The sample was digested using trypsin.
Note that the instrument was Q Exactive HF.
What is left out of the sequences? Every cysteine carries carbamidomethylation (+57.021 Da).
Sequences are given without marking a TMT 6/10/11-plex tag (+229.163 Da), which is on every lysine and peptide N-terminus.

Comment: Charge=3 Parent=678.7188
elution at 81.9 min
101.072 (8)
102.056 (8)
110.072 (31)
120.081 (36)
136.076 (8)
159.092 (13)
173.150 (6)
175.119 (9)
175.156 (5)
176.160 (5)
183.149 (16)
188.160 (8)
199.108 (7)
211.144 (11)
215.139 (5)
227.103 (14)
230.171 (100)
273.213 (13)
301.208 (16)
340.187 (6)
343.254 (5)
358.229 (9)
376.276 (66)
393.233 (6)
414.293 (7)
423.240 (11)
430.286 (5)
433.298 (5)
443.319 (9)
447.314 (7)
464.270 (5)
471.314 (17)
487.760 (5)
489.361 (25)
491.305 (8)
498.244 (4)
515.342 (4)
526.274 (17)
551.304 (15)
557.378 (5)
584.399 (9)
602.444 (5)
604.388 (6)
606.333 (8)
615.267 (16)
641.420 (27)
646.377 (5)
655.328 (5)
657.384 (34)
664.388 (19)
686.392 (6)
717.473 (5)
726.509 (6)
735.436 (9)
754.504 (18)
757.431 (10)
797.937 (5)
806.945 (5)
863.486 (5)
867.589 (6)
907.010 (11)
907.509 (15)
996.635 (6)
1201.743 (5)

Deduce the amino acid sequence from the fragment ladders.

The 3+ precursor at m/z 678.7188 corresponds to a neutral mass of 2033.135 Da.

The y-ion series, read from the C-terminus, with a start of 19.018 (water plus a proton):
y1 376.276: +357.258 = K(+229.16)
y2 491.305: +115.029 = D
y3 606.333: +115.028 = D
Between the last y ion and the whole peptide (MH+): 1427.81 = a gap that this step does not resolve

Here is the b series, read from the N-terminus and starting from a proton (1.007):
b1 301.208: +300.201 = A with the terminal +229.16
b2 358.229: +57.021 = G
b3 471.314: +113.085 = L/I
b4 584.399: +113.085 = L/I
b5 641.420: +57.021 = G
b6 754.504: +113.084 = L/I
b7 867.589: +113.085 = L/I
b8 996.635: +129.046 = E

Given the precursor mass, the b ion at 996.635 and the y ion at 606.333 break bonds that are 432.18 apart: a gap that this step does not resolve

Result: AGLLGLLE<gap 432.18>DDK, incomplete where a mass is shown. L is written for L/I.

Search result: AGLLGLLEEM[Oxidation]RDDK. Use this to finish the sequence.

432.18 Da is EM[Oxidation]R, whose residues add up to 432.179.
Peptide mass: 2033.123 Da (calculated).

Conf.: 99%
Assigned peaks: immonium E (102.056), cleaved tag (230.171), a1 (273.213), b1 (301.208), b2 (358.229), y1 (376.276), a3 (443.319), b3 (471.314), y2 (491.305), b4 (584.399), y3 (606.333), b5 (641.420), precursor-CH4SO^3+ (657.384), a6 (726.509), b6 (754.504), b7 (867.589), b8 (996.635)